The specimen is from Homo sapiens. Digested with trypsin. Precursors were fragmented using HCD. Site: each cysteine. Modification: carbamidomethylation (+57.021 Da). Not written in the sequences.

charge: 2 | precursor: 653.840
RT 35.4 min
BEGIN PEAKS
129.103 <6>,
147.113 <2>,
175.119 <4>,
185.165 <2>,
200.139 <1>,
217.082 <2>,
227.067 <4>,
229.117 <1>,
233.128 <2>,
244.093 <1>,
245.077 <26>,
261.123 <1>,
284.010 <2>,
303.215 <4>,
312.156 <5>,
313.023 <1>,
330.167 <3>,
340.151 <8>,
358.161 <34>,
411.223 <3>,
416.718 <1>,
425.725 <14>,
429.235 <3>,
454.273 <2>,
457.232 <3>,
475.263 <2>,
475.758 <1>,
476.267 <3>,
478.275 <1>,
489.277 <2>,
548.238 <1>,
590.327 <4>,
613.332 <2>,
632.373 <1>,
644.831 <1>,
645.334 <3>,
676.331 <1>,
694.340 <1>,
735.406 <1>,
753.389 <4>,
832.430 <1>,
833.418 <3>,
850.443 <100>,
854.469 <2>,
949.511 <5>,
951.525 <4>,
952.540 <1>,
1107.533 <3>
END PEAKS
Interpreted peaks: 175.119 y1 | 303.215 y2 | 489.277 y4 | 590.327 y5 | 753.389 y6 | 850.443 y7 | 425.725 y7²⁺ | 949.511 y8 | 475.263 y8²⁺ | 245.077 b2 | 358.161 b3 | 457.232 b4 | 832.430 y7-H2O | 833.418 y7-NH3 | 416.718 y7-H2O²⁺ | 227.067 b2-H2O | 340.151 b3-H2O | 217.082 a2 | 330.167 a3 | 429.235 a4 | 644.831 precursor-H2O²⁺ | 229.117 int DL | 233.128 int PY-CO | 261.123 int PY | 548.238 int PYTGE | 676.331 int PYTGEK
Best hit: EDLVPYTGEKR
Confidence: 99%
Other candidates: none in contention
Modifications: none
Chemical formula: C57H91N15O20
Calculated monoisotopic mass: 1305.6565 Da
Backbone bonds with an ion: 8 of 10
From protein: Tropomodulin-1 (TMOD1, P28289)
Species: Homo sapiens
Measured neutral mass: 1305.665 Da
Stretches of unproven order: E1-D2, G8-E9